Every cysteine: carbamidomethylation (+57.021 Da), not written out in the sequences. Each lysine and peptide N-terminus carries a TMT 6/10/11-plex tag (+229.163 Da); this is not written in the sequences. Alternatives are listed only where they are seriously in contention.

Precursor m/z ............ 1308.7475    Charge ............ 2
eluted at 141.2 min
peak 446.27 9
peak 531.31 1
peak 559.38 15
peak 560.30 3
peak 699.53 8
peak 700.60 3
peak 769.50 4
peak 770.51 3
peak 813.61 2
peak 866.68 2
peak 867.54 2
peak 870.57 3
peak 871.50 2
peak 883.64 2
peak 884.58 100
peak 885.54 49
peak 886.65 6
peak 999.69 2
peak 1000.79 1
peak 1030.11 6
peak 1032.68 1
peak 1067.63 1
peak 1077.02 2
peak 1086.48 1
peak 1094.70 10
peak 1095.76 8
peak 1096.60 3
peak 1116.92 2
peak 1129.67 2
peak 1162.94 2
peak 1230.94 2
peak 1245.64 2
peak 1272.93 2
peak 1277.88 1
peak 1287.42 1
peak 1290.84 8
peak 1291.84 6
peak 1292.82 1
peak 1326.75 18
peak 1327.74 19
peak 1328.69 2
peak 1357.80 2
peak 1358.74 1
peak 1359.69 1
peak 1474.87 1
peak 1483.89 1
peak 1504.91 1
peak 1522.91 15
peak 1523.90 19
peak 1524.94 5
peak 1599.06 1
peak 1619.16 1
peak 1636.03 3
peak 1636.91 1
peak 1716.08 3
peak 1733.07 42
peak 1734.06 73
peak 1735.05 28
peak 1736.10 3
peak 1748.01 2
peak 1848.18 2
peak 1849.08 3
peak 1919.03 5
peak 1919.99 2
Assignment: SELPLDPLPVPTEEGNPLLK [confident, 99%]
Modifications: only the fixed ones
Molecular formula: C114[13C]8H200N24[15N]2O36
Precursor mass error: -0.9 ppm
Explained intensity: 64%
Neutral mass: 2615.480 Da
Residues the ladder does not order: S1-E2, P4-L5, P9-V10, P11-E13, P17-K20
Assigned peaks:
ion	m/z
b2	446.27
b3	559.38
b3 M+1	560.30
y4	699.53
y4 M+1	700.60
b5	769.50
b5 M+1	770.51
y5	813.61
y6	870.57
y6 M+1	871.50
b6	884.58
b6 M+1	885.54
y7	999.69
y7 M+1	1000.79
b8	1094.70
b8 M+1	1095.76
b10-H2O	1272.93
b10	1290.84
b10 M+1	1291.84
y10	1326.75
y10 M+1	1327.74
y12-H2O	1504.91
y12	1522.91
y13	1636.03
y13 M+1	1636.91
y14-NH3	1716.08
y14	1733.07

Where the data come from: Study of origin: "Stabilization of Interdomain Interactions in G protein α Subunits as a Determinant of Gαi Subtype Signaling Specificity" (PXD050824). The biological material was derived from Homo sapiens. Digestion protease: trypsin. Fragmentation: CID; instrument: Orbitrap Fusion. MS2 resolution: low (0.5 m/z tolerance).